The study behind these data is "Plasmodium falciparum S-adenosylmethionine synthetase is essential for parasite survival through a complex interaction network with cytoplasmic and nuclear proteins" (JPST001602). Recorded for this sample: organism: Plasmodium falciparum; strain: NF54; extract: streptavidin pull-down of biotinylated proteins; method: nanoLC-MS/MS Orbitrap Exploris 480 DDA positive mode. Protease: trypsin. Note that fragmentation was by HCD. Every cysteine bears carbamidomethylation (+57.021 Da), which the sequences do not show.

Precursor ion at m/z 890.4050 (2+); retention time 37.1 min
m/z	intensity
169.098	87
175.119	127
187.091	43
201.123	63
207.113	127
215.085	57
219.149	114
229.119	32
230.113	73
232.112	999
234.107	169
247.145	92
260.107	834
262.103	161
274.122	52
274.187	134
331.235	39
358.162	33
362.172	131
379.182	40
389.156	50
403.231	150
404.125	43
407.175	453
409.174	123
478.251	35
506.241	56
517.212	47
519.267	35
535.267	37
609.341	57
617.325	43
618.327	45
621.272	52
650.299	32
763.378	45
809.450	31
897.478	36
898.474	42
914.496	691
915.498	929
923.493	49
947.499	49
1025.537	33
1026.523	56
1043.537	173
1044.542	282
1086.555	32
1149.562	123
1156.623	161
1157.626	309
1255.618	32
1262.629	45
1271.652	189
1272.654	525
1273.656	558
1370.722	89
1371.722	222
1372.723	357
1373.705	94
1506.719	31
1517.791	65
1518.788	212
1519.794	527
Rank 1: AYDDDNYNSIFMALK
P(correct): 0.90
PTMs: none | Molecular formula: C79H114N18O27S | Error: +7.5 ppm | Share of listed intensity explained: 4% | Cleavages seen: 5 of 14 | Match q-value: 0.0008 | Precursor neutral mass: 1778.795 Da
Annotated peaks: 207.113 = a2, 331.235 = y3, 535.267 = y9-NH3++, 609.341 = y5, 809.450 = y7, 923.493 = y8, 1086.555 = y9